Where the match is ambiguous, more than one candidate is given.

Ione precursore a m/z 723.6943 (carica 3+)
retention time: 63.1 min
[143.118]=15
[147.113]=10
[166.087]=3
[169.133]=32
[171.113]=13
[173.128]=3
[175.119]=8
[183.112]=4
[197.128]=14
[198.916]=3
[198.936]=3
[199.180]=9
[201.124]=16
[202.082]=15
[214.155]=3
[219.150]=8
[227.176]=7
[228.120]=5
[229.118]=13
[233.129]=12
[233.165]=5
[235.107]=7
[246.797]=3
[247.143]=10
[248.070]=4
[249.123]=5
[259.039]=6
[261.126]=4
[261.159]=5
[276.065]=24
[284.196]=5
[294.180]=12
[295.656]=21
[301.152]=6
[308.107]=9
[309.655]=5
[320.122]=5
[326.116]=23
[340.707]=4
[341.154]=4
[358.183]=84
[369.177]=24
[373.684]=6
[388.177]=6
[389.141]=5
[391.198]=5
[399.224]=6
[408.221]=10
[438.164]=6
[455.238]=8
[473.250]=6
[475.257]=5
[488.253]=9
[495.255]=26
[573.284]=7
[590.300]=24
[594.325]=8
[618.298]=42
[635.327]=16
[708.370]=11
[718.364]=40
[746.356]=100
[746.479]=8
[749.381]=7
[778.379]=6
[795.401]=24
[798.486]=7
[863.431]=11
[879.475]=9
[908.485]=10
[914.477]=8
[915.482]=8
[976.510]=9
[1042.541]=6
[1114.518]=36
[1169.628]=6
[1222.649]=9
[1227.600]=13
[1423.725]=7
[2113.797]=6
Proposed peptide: RSNPYQPVGDFLSNVSNFK
Chance of being right: 99%
Mods: none
Elemental formula: C97H145N27O30
Calculated monoisotopic mass: 2168.0651 Da
Share of listed intensity explained: 63%
Cleavages seen: 14 of 18
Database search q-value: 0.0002
Protein match: homocitrate synthase (MMYC01_204791, A0A175W3F7)
Precursor neutral mass: 2168.061 Da
Cleavage: one end was not made by the enzyme
Stretches of unproven order: R1-N3, P7-V8, G9-D10
What each peak is:
y(1)	147.11
int. PV-CO	169.13
int. LS-CO	173.13
int. LS-H2O	183.11
int. PV	197.13
int. LS	201.12
int. SN	202.08
b(4)++	228.12
int. FL-CO	233.17
int. FL	261.16
y(2)	294.18
int. SNV	301.15
b(5)++	309.66
int. GDF	320.12
b(3)-NH3	341.15
b(3)	358.18
int. PVGD	369.18
b(6)++	373.68
y(3)-NH3	391.20
y(3)	408.22
b(4)	455.24
int. YQPV	488.25
y(4)	495.26
a(5)	590.30
y(5)	594.33
b(5)	618.30
y(6)	708.37
a(6)	718.36
b(6)	746.36
y(7)-NH3	778.38
y(7)	795.40
y(8)	908.49
b(10)	1114.52
y(11)	1227.60
y(13)	1423.73

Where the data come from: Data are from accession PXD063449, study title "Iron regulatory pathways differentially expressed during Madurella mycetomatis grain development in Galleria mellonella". The sample is from Madurella mycetomatis. Experimental condition: strain: MM55; material: mycelia; treatment: iron limitation; time: 7 days; medium: iron-deplete yeast nitrogen base with glucose and glutamine, pH 6.5; extract: SDS lysate, FASP tryptic digest. Protease for the digest: trypsin. Acquired on Q Exactive with HCD.